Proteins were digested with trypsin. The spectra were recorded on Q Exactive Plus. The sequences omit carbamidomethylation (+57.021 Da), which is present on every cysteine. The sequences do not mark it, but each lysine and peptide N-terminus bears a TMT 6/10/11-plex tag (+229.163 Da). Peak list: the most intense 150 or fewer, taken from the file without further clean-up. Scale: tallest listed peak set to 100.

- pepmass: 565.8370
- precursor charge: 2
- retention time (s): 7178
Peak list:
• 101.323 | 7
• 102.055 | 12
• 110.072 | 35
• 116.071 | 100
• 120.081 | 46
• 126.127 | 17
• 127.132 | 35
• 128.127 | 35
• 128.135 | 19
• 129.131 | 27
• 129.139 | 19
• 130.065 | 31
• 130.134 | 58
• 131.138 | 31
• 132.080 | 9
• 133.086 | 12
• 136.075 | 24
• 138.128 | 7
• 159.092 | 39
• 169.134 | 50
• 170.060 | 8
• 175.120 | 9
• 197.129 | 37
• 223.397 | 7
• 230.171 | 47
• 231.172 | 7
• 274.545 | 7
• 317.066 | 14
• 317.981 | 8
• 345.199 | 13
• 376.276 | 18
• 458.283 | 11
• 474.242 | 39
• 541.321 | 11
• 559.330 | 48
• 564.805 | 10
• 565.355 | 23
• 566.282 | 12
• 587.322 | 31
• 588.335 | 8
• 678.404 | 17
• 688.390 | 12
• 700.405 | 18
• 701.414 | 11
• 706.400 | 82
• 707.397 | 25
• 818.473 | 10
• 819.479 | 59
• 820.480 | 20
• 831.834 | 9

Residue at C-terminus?
Proline (P)

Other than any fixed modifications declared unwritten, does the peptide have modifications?
The answer is no.

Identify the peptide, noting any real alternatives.
DLTFLPVP
ID confidence: 0.99

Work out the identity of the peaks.
116.071 [y1] | 120.081 [F immonium] | 126.127 [reporter] | 127.132 [reporter] | 128.127 [reporter] | 128.135 [reporter] | 129.131 [reporter] | 129.139 [reporter] | 130.134 [reporter] | 131.138 [reporter] | 197.129 [y2-H2O] | 230.171 [cleaved tag] | 345.199 [b1] | 458.283 [b2] | 541.321 [b3-H2O] | 559.330 [b3] | 678.404 [a4] | 688.390 [b4-H2O] | 706.400 [b4] | 707.397 [b4 isotope] | 819.479 [b5] | 820.480 [b5 isotope]

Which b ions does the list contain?
b1, b2, b3, b4 and b5.

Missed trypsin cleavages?
It has none.

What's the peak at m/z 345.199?
The peak at m/z 345.199 comes from b1, that is, the first residue (D), charge 1+.